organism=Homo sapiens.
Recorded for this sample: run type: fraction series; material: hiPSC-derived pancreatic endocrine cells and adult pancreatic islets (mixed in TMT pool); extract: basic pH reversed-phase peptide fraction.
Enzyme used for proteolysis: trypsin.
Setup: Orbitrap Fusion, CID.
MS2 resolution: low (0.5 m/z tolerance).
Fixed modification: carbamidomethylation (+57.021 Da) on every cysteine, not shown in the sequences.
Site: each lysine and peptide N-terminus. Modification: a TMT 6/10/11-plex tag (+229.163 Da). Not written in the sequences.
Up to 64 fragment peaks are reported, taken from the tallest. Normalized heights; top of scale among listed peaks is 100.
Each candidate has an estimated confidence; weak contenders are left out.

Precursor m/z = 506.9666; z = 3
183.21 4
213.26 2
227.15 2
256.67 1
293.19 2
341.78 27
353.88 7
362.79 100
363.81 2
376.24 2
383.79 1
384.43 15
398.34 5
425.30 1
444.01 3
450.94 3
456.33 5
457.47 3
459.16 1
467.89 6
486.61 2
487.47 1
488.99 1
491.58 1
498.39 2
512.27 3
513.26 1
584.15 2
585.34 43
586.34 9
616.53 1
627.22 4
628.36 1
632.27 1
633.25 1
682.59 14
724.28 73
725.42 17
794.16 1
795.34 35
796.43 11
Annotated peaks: b4^2 341.78, y6-H2O^2 353.88, y6^2 362.79, b5^2 398.34, b2 456.33, y8^2 467.89, y4 512.27, y4 iso1 513.26, b3 585.34, b3 iso1 586.34, y5 627.22, y5 iso1 628.36, b4 682.59, y6 724.28, y6 iso1 725.42, b5 795.34, b5 iso1 796.43
Sequences that fit: {"LIEPIPDSHIR": "very strong"}
PTMs: only the fixed ones | Intensity explained: 87% | Backbone bonds with an ion: 6 of 10 | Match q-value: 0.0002 | From protein: E3 ubiquitin-protein ligase Midline-1 (MID1, O15344) | Species: Homo sapiens | Measured neutral mass: 1517.878 Da | Order taken from the database: L1-I2, S8-R11